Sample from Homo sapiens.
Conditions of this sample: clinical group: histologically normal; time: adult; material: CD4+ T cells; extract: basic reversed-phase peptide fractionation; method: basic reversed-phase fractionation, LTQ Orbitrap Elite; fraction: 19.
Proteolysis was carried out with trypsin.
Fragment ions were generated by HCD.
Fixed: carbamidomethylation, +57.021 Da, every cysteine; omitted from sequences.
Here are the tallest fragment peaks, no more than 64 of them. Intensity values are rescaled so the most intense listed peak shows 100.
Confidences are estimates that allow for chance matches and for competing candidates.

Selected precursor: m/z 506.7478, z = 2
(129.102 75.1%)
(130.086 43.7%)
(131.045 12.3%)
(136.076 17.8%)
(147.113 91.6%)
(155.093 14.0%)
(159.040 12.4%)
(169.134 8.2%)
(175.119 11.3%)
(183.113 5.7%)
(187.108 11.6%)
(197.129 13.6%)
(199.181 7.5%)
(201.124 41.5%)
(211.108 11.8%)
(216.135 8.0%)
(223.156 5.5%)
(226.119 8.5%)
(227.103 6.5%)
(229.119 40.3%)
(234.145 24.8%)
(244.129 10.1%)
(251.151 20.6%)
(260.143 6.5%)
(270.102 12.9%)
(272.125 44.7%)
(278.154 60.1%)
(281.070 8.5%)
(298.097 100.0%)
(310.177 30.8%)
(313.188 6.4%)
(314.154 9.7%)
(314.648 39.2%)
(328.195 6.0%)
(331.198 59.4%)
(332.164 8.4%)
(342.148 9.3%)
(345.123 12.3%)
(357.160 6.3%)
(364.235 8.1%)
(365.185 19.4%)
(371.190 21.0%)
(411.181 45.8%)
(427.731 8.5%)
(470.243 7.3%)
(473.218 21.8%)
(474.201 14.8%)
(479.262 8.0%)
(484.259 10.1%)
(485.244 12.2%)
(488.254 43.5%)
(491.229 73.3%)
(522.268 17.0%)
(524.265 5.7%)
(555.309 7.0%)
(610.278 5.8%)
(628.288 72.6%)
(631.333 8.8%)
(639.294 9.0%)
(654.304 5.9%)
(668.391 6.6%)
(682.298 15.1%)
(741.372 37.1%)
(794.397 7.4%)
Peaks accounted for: 147.11 y1 | 234.15 y2 | 331.20 y3 | 491.23 y4 | 628.29 y5 | 314.65 y5++ | 741.37 y6 | 371.19 y6++ | 427.73 y7++ | 159.04 b1 | 272.13 b2 | 522.27 b4 | 682.30 b5 | 129.10 y1-H2O | 130.09 y1-NH3 | 216.14 y2-H2O | 313.19 y3-H2O | 473.22 y4-H2O | 474.20 y4-NH3 | 610.28 y5-H2O | 131.05 a1 | 244.13 a2 | 654.30 a5 | 223.16 int. LH-CO | 251.15 int. LH | 270.10 int. HC-CO | 298.10 int. HC | 345.12 int. CPS | 364.24 int. LLH | 411.18 int. LHC | 524.27 int. LLHC
Peptide call: (carb)-DLLHCPSK, probability 99%
Precursor mass error: +0.3 ppm; Share of listed intensity explained: 66%; From protein: Autophagy protein 5 (ATG5, Q9H1Y0); Residues: 111-118; Species: Homo sapiens; Precursor neutral mass: 1011.481 Da; Stretches of unproven order: none